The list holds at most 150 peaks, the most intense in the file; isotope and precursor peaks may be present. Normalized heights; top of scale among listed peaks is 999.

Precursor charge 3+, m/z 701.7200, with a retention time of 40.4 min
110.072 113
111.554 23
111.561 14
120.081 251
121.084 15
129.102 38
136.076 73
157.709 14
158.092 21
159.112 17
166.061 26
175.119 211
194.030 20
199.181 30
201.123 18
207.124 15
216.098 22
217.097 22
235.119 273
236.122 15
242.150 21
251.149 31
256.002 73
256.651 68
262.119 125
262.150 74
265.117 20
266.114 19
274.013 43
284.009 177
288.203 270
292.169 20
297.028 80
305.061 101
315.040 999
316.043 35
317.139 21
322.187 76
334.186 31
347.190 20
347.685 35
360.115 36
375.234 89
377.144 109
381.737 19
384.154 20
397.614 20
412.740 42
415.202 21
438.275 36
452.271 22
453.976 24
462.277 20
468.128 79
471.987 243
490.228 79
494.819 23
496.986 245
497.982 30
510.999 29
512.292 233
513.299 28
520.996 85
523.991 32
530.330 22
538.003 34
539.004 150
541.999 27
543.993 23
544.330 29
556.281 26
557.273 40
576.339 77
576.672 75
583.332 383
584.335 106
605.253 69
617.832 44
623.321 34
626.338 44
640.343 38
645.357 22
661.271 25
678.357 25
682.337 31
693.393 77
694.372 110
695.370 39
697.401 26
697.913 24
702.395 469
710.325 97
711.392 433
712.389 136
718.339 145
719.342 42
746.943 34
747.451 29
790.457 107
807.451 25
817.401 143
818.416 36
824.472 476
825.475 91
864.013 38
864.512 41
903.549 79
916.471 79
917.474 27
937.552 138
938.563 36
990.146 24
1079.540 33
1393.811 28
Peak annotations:
175.119,y1
262.150,y2
375.234,y3
512.292,y4
256.651,y4^2
583.332,y5
292.169,y5^2
711.392,y6
824.472,y7
412.740,y7^2
937.552,y8
1393.811,y12
746.943,y13^2
864.013,y15^2
576.339,y15^3
262.119,b2
377.144,b3
710.325,b6
640.343,b11^2
158.092,y1-17
347.190,y6-18^2
347.685,y6-17^2
807.451,y7-17
360.115,b3-17
322.187,int. AHL
334.186,int. PHV
110.072,imm(H)
120.081,imm(F)
121.084,imm(F) M+1
513.299,y4 M+1
576.672,y15^3 M+1
584.335,y5 M+1
712.389,y6 M+1
747.451,y13^2 M+1
825.475,y7 M+1
864.512,y15^2 M+1
938.563,y8 M+1
Best match: FNDPHVKTNLLLQAHLSR
Match confidence: 99%
Elemental formula: C94H151N29O26
Calculated monoisotopic mass: 2102.1385 Da
Precursor error: -0.2 ppm
Source protein: U5 small nuclear ribonucleoprotein 200 kDa helicase (SNRNP200, O75643)
Position in protein: 1884-1901
Protein's organism: Homo sapiens
Observed mass: 2102.138 Da

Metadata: The material is from Homo sapiens. Protease: trypsin. Fragmentation | HCD.